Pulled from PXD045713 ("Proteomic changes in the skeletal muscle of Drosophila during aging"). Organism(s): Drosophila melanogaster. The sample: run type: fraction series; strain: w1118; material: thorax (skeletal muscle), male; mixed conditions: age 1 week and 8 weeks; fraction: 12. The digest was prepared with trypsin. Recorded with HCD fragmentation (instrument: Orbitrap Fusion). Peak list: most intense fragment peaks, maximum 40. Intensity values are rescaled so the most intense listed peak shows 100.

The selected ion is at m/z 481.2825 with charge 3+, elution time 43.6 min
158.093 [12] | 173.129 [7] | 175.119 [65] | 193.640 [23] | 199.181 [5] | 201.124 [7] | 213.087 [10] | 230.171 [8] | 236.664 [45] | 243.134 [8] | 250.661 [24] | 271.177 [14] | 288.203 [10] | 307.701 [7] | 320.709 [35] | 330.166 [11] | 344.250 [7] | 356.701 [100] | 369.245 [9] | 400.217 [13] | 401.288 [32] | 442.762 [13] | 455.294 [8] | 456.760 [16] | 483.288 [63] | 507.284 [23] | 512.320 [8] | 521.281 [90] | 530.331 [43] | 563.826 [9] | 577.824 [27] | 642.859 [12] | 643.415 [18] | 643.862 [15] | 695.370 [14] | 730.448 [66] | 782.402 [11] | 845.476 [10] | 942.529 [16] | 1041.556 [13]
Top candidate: (tmt)-RNPDSLELIR
P(correct): 0.99
Precursor mass error: +0.3 ppm | Share of listed intensity explained: 80% | Cleavages seen: 9 of 9 | Precursor neutral mass: 1440.826 Da | Order not shown by the fragments: none
Fragment matches:
175.119: y1
288.203: y2
401.288: y3
530.331: y4
643.415: y5
730.448: y6
845.476: y7
942.529: y8
193.640: b1²⁺
250.661: b2²⁺
356.701: b4²⁺
400.217: b5²⁺
456.760: b6²⁺
1041.556: b7
521.281: b7²⁺
577.824: b8²⁺
158.093: y1-NH3
271.177: y2-NH3
512.320: y4-H2O
483.288: b2-NH3
695.370: b4-NH3
782.402: b5-NH3
173.129: internal SL-CO
201.124: internal SL
213.087: internal PD
243.134: internal LE
330.166: internal SLE
230.171: whole tag